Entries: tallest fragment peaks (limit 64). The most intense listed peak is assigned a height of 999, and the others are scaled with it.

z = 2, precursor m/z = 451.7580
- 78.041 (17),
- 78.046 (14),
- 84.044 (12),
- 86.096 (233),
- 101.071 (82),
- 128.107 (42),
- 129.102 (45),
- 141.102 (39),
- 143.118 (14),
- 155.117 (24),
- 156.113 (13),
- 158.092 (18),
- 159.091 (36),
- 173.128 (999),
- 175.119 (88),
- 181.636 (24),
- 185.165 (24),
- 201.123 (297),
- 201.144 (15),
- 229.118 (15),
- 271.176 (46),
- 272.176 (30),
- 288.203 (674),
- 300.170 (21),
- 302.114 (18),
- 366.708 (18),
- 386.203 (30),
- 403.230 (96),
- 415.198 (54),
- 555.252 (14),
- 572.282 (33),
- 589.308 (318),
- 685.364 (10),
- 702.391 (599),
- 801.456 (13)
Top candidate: TVIWDLR
Certainty: 98%
Modifications: none
Elemental formula: C42H67N11O11
Monoisotopic mass: 901.5022 Da
Precursor error: -0.8 ppm
Explained intensity: 90%
Cleavages seen: 6 of 6
Precursor neutral mass: 901.501 Da
Cleavage: one end was not made by the enzyme
Order taken from the database: none
Peak assignments: 175.119: y1; 288.203: y2; 403.230: y3; 589.308: y4; 702.391: y5; 801.456: y6; 201.123: b2; 158.092: y1-NH3; 271.176: y2-NH3; 386.203: y3-NH3; 572.282: y4-NH3; 685.364: y5-NH3; 173.128: a2; 229.118: internal DL; 272.176: internal IW-CO; 300.170: internal IW; 302.114: internal WD; 415.198: internal IWD; 86.096: imm L/I; 159.091: imm W

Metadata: Sample from Arabidopsis thaliana. Conditions of this sample: genotype: DCS2 overexpression (YFP tag); treatment: immunoprecipitation bait DCS2 (YFP tag). The digest was prepared with trypsin. The spectra come from Orbitrap Fusion, and fragmentation was by HCD.